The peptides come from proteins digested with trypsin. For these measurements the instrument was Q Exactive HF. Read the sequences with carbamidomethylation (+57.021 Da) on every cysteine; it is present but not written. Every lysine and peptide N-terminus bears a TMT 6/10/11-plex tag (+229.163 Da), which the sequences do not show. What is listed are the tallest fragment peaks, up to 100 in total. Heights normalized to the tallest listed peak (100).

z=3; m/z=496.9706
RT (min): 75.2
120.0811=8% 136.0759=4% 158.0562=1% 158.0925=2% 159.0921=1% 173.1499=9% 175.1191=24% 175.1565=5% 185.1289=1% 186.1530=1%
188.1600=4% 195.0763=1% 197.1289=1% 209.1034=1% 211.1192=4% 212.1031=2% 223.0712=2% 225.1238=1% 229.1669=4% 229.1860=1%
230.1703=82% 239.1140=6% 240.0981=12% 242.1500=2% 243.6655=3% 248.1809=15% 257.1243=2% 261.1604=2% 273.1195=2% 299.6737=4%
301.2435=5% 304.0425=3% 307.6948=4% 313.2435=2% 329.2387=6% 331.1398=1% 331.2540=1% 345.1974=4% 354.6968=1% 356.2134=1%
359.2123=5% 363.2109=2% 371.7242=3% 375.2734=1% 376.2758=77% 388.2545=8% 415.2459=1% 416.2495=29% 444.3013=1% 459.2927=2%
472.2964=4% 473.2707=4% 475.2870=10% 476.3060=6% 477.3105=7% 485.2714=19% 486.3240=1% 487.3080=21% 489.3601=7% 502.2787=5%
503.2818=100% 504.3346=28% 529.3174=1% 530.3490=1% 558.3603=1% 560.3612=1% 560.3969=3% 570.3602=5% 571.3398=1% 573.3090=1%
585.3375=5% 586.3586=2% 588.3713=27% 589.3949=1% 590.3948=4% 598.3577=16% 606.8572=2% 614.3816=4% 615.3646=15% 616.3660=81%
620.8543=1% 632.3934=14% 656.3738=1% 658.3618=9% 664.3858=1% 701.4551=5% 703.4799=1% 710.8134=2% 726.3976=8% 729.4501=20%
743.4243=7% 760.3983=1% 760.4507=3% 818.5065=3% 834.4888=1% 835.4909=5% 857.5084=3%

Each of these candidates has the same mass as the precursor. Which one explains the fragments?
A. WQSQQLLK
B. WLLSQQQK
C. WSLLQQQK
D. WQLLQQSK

C.

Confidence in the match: confident, 99%
Interpreted peaks:
immonium W: 159.0921
cleaved tag: 230.1703
int. LQ: 242.1500
int. QQ: 257.1243
y1+: 376.2758
a1+: 388.2545
b1+: 416.2495
a2+: 475.2870
b2-H2O+: 485.2714
y2-H2O+: 486.3240
y2-NH3+: 487.3080
b2+: 503.2818
y2+: 504.3346
a3+: 588.3713
b3-H2O+: 598.3577
y3-H2O+: 614.3816
y3-NH3+: 615.3646
b3+: 616.3660
y3+: 632.3934
a4+: 701.4551
b4+: 729.4501
y4-NH3+: 743.4243
y4+: 760.4507
b5+: 857.5084